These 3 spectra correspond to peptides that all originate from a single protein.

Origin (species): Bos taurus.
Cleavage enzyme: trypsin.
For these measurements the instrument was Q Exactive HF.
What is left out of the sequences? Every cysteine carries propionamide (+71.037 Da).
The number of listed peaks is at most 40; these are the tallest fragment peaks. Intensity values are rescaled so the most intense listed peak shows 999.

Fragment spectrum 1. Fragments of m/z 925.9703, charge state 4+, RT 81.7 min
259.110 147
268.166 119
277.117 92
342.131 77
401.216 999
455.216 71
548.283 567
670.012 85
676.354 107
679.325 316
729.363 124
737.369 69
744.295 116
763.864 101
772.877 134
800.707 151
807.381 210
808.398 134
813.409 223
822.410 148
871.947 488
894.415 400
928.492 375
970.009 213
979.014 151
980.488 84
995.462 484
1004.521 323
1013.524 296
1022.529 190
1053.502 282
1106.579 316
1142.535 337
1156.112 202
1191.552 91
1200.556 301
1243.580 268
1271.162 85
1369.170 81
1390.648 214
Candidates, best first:
1) DYNVDHPLVPHGLSVVLTSPAVFTFTSQMFPER 99%
What each peak is: 268.166 = internal-PAV, 401.216 = y3+, 548.283 = y4+, 679.325 = y5+, 729.363 = b13++, 744.295 = b6+, 772.877 = b14++, 807.381 = y6+, 813.409 = b15-H2O++, 822.410 = b15++, 871.947 = b16++, 894.415 = y7+, 928.492 = b17++, 970.009 = b18-H2O++, 979.014 = b18++, 995.462 = y8+, 1013.524 = b19-H2O++, 1022.529 = b19++, 1053.502 = b9+, 1106.579 = b21++, 1142.535 = y9+, 1156.112 = b22++, 1243.580 = y10+, 1271.162 = b24-H2O++, 1390.648 = y11+

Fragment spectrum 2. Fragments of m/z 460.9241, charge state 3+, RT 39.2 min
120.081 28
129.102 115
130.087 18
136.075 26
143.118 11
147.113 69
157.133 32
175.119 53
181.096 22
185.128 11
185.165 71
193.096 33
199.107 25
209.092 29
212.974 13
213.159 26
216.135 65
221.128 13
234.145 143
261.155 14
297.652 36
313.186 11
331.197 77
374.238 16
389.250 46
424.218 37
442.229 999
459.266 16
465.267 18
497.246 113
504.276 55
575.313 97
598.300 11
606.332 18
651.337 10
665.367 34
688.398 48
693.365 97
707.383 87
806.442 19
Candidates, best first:
1) RPDAGPVLADTLR 99%
What each peak is: 175.119 = y1+, 297.652 = b6++, 389.250 = y3+, 497.246 = b5+, 504.276 = y4+, 575.313 = y5+, 665.367 = a7+, 688.398 = y6+, 693.365 = b7+

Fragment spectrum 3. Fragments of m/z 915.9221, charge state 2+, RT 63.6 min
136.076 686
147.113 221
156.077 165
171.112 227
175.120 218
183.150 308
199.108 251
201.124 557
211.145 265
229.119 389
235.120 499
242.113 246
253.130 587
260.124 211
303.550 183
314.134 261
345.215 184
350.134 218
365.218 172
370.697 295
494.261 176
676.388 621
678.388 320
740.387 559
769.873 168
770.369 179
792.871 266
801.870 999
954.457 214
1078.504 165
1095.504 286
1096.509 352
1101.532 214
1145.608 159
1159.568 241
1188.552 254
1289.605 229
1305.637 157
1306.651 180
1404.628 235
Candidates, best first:
1) VEPTDTSFM(ox)EAIEFAK 90%
What each peak is: 147.113 = y1+, 201.124 = a2+, 229.119 = b2+, 314.134 = internal-PTD, 365.218 = y3+, 494.261 = y4+, 678.388 = y6+, 769.873 = y14-CH4SO++, 770.369 = y14-CH4SO++ M+1, 792.871 = y14-H2O++, 801.870 = y14++, 954.457 = y8+, 1101.532 = y9+, 1188.552 = y10+, 1289.605 = y11+, 1404.628 = y12+

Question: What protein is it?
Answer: Hydroxyacid-oxoacid transhydrogenase, mitochondrial (ADHFE1, A6QP15).

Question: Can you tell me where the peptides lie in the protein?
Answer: VEPTDTSFMEAIEFAK (111-126), DYNVDHPLVPHGLSVVLTSPAVFTFTSQMFPER (346-378), RPDAGPVLADTLR (395-407).

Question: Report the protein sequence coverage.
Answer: Coverage = 62/466 residues = 13%.